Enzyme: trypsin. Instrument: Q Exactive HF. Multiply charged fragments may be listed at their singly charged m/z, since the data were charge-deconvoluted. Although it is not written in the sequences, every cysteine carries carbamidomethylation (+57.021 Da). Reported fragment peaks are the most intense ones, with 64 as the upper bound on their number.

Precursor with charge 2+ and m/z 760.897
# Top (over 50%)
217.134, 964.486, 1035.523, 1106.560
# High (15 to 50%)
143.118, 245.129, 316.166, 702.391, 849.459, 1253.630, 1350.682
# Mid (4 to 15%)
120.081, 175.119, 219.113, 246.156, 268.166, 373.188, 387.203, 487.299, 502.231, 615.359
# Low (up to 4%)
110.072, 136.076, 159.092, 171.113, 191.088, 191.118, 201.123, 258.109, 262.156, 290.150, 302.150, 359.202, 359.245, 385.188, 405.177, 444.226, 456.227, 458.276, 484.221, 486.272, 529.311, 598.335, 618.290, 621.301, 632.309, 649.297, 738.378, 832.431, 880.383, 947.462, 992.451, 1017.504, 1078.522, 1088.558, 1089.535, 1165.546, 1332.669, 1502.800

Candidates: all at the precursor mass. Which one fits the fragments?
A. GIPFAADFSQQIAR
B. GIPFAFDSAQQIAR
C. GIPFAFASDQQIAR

Answer: A (GIPFAADFSQQIAR). b and y ions matched in the spectrum: 14 for A, 12 for B and 12 for C.

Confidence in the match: confident
Fragment matches: Imm-F = 120.08 | a(2) = 143.12 | b(2) = 171.11 | y(1) = 175.12 | internal-FA-28 = 191.12 | internal-PF-28 = 217.13 | internal-FA = 219.11 | internal-PF = 245.13 | y(2) = 246.16 | internal-AAD = 258.11 | b(3) = 268.17 | internal-FAA = 290.15 | internal-PFA = 316.17 | internal-PFAA = 387.20 | internal-FAAD = 405.18 | a(5) = 458.28 | b(5) = 486.27 | y(4) = 487.30 | internal-PFAAD = 502.23 | y(5)-17 = 598.34 | y(5) = 615.36 | internal-PFAADF = 649.30 | y(6) = 702.39 | y(7)-17 = 832.43 | y(7) = 849.46 | y(8)-17 = 947.46 | y(8) = 964.49 | y(9)-18 = 1017.50 | y(9) = 1035.52 | y(10)-18 = 1088.56 | y(10)-17 = 1089.54 | y(10) = 1106.56 | y(11) = 1253.63 | y(12)-18 = 1332.67 | y(12) = 1350.68